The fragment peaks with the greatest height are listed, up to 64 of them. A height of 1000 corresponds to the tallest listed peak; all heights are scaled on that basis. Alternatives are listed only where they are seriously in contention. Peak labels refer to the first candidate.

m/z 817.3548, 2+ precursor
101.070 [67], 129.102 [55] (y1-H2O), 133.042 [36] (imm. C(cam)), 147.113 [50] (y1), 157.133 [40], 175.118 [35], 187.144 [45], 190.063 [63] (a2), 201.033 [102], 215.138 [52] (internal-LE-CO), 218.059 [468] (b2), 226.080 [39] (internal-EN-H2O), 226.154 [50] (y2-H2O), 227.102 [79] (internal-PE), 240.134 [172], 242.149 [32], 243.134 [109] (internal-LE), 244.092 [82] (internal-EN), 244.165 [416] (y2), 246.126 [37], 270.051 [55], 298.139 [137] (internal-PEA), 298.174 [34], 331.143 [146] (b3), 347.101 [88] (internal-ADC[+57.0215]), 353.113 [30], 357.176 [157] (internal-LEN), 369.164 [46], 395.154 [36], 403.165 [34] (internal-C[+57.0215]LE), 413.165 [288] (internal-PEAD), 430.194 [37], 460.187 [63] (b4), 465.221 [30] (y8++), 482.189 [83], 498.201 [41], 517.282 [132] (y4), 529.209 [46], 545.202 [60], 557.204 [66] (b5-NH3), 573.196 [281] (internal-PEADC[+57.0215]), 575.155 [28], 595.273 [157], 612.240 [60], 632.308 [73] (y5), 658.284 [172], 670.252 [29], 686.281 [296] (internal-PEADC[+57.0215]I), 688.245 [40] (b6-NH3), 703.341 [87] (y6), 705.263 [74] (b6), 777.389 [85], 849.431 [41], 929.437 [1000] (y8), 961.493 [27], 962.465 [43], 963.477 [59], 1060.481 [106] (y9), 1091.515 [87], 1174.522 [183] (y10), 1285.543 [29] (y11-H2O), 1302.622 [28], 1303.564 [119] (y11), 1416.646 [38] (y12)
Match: GC[+57.0215]LENMPEADC[+57.0215]IPK
How sure: 99%
Modifications: carbamidomethylation on C2 and carbamidomethylation on C11
Elemental formula: C66H108N18O24S3
Calculated mass: 1632.6946 Da
Share of listed intensity explained: 73%
Bond coverage: 10 of 13
Precursor neutral mass: 1632.695 Da

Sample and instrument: Enzyme: trypsin. Instrument: Orbitrap Fusion Lumos.